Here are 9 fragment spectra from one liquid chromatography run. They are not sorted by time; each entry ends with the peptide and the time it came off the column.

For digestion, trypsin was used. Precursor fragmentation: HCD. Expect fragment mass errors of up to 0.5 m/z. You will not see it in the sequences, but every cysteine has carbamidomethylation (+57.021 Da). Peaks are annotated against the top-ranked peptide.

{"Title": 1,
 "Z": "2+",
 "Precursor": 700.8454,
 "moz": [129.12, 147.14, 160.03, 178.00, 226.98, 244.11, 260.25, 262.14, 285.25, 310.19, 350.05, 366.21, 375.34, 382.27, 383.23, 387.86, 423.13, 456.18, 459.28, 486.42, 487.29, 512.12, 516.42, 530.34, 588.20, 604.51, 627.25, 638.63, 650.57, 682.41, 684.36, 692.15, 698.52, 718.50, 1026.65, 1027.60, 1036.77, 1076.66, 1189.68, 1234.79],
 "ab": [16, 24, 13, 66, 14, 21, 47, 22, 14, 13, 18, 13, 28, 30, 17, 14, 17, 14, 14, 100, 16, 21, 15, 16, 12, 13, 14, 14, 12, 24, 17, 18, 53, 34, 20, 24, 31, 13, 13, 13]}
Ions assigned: 147.14 y1 +K | 260.25 y2 +I | 604.51 y6 | 1026.65 y10 | 262.14 b2 +M(ox)N | 684.36 b6 | 129.12 y1-H2O | 486.42 y5-NH3 | 244.11 b2-H2O | 530.34 b5-NH3 | 375.34 y3 or b3 | 692.15 precursor-H2O^2+ | 487.29 y5-NH3 M+1
Ranking:
1. M(ox)NIGDHITAGDIK 99%
RT: 43.1 min

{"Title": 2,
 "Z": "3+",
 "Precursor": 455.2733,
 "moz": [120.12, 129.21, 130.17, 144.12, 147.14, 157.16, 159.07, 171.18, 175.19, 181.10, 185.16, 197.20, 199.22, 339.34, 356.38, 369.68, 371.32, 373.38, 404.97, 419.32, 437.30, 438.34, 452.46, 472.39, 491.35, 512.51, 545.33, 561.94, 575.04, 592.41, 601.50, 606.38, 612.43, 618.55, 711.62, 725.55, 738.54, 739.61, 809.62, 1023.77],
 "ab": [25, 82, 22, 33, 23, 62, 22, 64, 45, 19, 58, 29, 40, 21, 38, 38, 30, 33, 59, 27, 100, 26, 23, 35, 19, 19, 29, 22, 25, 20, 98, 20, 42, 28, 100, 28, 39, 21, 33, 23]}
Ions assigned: 175.19 y1 +R | 373.38 y3 +VV | 472.39 y4 +V | 601.50 y5 +E | 738.54 y6 +H | 369.68 y6^2+ | 809.62 y7 +A | 1023.77 y9 +DV | 512.51 y9^2+ | 561.94 y10^2+ +V | 618.55 y11^2+ +L | 171.18 b3^2+ +KLV | 157.16 y1-H2O | 356.38 y3-NH3 | 739.61 y6 M+1
Ranking:
1. KLVDVAHEVVVR 99%
RT: 53.8 min

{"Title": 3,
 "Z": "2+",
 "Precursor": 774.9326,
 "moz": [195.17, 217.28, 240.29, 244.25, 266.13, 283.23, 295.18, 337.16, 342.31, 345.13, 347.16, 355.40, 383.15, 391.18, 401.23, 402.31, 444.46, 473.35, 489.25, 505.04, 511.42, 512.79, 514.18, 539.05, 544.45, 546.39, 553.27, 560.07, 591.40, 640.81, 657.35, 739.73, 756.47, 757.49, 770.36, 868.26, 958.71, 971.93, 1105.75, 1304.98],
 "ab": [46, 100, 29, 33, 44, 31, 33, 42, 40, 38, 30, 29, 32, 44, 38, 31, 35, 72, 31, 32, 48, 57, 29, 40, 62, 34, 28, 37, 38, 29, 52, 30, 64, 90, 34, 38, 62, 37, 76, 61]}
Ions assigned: 473.35 y4 | 544.45 y5 +A | 958.71 y9 | 1105.75 y10 +F | 553.27 y10^2+ | 1304.98 y12 +AQ | 444.46 b4 | 591.40 b5 +F | 217.28 a2
Ranking:
1. MIAQFSTIIAAINR 99%
RT: 108.8 min

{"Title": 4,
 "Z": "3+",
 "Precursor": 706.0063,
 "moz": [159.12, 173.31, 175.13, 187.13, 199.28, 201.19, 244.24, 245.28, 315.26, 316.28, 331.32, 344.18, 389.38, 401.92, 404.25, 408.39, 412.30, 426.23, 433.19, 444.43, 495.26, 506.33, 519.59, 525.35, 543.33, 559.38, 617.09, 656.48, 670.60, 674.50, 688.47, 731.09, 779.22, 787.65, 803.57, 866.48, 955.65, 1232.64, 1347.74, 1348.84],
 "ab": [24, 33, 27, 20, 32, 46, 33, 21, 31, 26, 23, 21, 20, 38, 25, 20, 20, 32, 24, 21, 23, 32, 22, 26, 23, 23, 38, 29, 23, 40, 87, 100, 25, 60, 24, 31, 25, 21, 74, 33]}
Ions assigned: 175.13 y1 +R | 404.25 y3 +TQ | 803.57 y6 +FHD | 1232.64 y11 | 617.09 y11^2+ | 1347.74 y12 +D | 674.50 y12^2+ | 787.65 y14^2+ +II | 201.19 b2 +LS | 444.43 b5 +AGD | 543.33 b6 +V | 426.23 b5-H2O | 866.48 b9-H2O | 173.31 a2 | 244.24 a3 | 519.59 y14-H2O^3+ or y4 | 525.35 b6-H2O or y14^3+ | 656.48 y5 or b7 | 731.09 y13^2+ or b15^2+ | 1348.84 y12 M+1
Ranking:
1. LSAGDVIIDGGNSNFHDTQR 99%
RT: 61.4 min

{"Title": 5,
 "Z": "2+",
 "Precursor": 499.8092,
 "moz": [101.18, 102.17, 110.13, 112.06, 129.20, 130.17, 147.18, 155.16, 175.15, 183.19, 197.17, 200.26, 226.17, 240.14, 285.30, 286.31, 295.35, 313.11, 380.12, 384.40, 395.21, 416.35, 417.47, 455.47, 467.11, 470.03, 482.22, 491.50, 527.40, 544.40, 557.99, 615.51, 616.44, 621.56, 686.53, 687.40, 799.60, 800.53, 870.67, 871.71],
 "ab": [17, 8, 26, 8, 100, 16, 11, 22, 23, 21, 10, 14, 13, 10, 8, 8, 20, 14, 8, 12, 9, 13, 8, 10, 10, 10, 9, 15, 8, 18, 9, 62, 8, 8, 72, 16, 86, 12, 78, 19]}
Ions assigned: 175.15 y1 +R | 416.35 y3 +IQ | 544.40 y4 +Q | 615.51 y5 +A | 686.53 y6 +A | 799.60 y7 +I | 870.67 y8 +A | 200.26 b2 +KA | 384.40 b4 +IA | 455.47 b5 +A | 286.31 y2-NH3 | 527.40 y4-NH3 | 183.19 b2-NH3 | 295.35 b3-H2O | 101.18 a1 | 616.44 y5 M+1 | 687.40 y6 M+1 | 800.53 y7 M+1 | 871.71 y8 M+1
Ranking:
1. KAIAAQIQR 99%
RT: 21.4 min

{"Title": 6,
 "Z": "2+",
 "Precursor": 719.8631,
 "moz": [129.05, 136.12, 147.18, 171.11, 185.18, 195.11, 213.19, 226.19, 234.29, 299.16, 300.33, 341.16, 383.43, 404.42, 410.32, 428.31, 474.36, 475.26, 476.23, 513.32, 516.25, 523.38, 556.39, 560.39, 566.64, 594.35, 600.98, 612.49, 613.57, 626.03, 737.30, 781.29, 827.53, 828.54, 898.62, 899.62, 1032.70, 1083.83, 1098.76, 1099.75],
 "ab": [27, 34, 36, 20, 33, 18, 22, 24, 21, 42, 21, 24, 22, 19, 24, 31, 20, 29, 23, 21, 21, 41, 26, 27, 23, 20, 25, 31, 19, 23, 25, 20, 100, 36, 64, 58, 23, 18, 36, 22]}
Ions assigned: 147.18 y1 +K | 234.29 y2 +S | 560.39 y4 +YY | 827.53 y7 +PVA | 898.62 y8 +A | 1098.76 y10 +SL | 213.19 b2 +DP | 341.16 b3 +Q | 428.31 b4 +S | 612.49 b6 +LA | 195.11 b2-H2O | 410.32 b4-H2O | 523.38 b5-H2O | 594.35 b6-H2O | 185.18 a2 | 513.32 a5 | 136.12 imm Y | 828.54 y7 M+1 | 1099.75 y10 M+1
Ranking:
1. DPQSLAPVAYYSK 99%
RT: 65.4 min

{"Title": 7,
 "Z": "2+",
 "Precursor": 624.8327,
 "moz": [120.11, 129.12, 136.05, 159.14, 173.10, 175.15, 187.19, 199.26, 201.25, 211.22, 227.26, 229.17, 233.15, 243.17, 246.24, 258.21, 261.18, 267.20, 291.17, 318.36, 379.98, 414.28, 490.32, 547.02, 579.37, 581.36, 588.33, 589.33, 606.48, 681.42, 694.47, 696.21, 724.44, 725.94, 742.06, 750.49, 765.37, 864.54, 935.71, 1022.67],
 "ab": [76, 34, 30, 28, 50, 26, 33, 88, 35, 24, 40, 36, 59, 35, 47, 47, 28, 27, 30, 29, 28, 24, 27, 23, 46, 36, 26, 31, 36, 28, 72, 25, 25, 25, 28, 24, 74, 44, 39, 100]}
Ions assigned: 175.15 y1 +R | 246.24 y2 +A | 579.37 y5 +AFD | 694.47 y6 +D | 765.37 y7 +A | 864.54 y8 +V | 935.71 y9 +A | 1022.67 y10 +S | 227.26 b2 +LL | 490.32 y4-H2O | 199.26 a2 | 120.11 imm F
Ranking:
1. LLSAVADAFDAR 99%
RT: 82.7 min

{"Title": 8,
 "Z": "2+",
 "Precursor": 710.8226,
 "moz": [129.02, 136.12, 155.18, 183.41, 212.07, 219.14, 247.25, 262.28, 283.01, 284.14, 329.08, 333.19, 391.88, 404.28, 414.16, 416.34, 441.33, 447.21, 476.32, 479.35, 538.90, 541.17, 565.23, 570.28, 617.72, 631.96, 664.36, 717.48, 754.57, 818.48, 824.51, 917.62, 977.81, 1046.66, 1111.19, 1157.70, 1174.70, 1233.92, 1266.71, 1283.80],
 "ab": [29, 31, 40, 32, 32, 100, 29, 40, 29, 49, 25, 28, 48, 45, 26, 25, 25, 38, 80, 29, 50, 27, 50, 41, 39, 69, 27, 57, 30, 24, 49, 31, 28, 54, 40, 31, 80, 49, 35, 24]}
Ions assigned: 262.28 y2 +DK | 333.19 y3 +A | 404.28 y4 +A | 717.48 y7 +QNA | 917.62 y9 +AE | 1046.66 y10 +E | 1174.70 y11 +Q | 247.25 b2 +M(ox)V | 219.14 a2 | 476.32 a4
Ranking:
1. M(ox)VQEAEQNAAADK 99%
RT: 19.4 min

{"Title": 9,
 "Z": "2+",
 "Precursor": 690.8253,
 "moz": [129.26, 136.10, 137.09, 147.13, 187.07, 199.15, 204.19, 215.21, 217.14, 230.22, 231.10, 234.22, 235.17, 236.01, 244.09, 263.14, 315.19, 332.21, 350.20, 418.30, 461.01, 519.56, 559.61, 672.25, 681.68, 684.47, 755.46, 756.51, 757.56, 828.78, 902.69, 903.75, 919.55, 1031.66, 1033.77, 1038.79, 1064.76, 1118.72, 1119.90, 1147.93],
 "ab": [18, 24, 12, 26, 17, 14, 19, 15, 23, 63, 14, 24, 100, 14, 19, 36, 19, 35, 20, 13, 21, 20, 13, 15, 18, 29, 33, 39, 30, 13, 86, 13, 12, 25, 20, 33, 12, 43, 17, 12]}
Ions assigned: 147.13 y1 +K | 204.19 y2 +G | 418.30 y4 +TL | 684.47 y6 +EH | 755.46 y7 +A | 902.69 y8 +F | 1031.66 y9 +E | 1118.72 y10 +S | 263.14 b2 +DF | 350.20 b3 +S | 187.07 y2-NH3 | 332.21 b3-H2O | 235.17 a2 | 681.68 precursor-H2O^2+ | 903.75 y8 M+1 | 1119.90 y10 M+1
Ranking:
1. DFSEFAEHTLGK 99%
RT: 74.4 min